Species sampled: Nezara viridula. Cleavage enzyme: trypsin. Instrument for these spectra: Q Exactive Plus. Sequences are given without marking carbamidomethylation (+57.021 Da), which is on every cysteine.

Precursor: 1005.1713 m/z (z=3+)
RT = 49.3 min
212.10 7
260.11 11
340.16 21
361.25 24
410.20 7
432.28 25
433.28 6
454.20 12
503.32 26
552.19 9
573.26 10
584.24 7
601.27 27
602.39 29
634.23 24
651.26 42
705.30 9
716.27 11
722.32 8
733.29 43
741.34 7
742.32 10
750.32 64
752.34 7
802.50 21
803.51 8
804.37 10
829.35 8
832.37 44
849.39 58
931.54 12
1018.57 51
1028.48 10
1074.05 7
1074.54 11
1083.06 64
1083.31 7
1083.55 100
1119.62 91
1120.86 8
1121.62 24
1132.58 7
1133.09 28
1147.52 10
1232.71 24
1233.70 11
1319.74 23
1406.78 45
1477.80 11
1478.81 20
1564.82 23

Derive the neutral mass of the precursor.
Multiplying (m/z − 1.00728) by 3 gives a neutral mass of 3012.492 Da.

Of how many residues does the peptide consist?
Length: 28 residues.

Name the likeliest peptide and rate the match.
VCYNNVVPNQNFSASSITSESIVAATLK
Estimated confidence: secure, 99%

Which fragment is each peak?
* 361.25 = y3 +TLK
* 432.28 = y4 +A
* 503.32 = y5 +A
* 602.39 = y6 +V
* 802.50 = y8 +SI
* 931.54 = y9 +E
* 1018.57 = y10 +S
* 1119.62 = y11 +T
* 1232.71 = y12 +I
* 1319.74 = y13 +S
* 1406.78 = y14 +S
* 1477.80 = y15 +A
* 1564.82 = y16 +S
* 1083.06 = y21++
* 1132.58 = y22++ +V
* 260.11 = b2 +VC
* 651.26 = b5 +YNN
* 750.32 = b6 +V
* 849.39 = b7 +V
* 1074.05 = y21-H2O++
* 1074.54 = y21-NH3++
* 634.23 = b5-NH3
* 733.29 = b6-NH3
* 832.37 = b7-NH3
* 212.10 = int(PN)
* 340.16 = int(PNQ)
* 454.20 = int(PNQN)
* 552.19 = int(CYNN)
* 601.27 = int(PNQNF)
* 1083.55 = y21++ isotope